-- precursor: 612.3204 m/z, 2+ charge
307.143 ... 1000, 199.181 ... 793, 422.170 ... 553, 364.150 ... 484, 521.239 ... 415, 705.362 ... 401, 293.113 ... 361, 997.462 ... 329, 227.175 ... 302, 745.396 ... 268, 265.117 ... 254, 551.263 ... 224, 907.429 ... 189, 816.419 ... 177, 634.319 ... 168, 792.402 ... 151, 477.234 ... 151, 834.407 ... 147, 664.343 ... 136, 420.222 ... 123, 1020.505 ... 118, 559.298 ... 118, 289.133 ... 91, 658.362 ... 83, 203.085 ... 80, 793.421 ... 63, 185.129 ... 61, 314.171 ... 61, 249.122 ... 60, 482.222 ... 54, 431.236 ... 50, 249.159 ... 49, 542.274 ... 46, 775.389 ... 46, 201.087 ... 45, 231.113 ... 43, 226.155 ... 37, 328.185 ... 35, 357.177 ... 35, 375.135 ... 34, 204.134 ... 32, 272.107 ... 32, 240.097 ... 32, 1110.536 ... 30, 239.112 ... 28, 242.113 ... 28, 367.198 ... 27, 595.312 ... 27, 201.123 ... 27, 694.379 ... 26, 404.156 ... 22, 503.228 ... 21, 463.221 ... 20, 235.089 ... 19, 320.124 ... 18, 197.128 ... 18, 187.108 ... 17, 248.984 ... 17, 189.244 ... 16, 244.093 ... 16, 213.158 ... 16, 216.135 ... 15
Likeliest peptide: LLYEALVDC(+57.02)K (0.99)
Modified residues: carbamidomethylation on C9; Elemental formula: C55H90N12O17S; Bond coverage: 8 of 9; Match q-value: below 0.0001; Protein match: Eukaryotic translation initiation factor 3 subunit M (EIF3M, Q7L2H7); Protein positions: 167-176
Peak labels:
307.143  y2
422.170  y3
521.239  y4
634.319  y5
705.362  y6
834.407  y7
997.462  y8
1110.536  y9
227.175  b2
289.133  y2-H2O
404.156  y3-H2O
503.228  y4-H2O
199.181  a2
185.129  internal AL
201.087  internal EA
213.158  internal LV
265.117  internal YE-CO
293.113  internal YE
314.171  internal EAL
328.185  internal LVD
364.150  internal YEA
375.135  internal VDC(+57.02)
477.234  internal LYEA

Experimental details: The biological source of the sample is Homo sapiens. Recorded for this sample: strain: SupT1; material: whole-cell lysate; dataset: whole-cell proteome. Proteolysis was carried out with trypsin. MS instrument: Q Exactive. Fragment m/z values are singly charged equivalents where a charge could be assigned, and as recorded otherwise.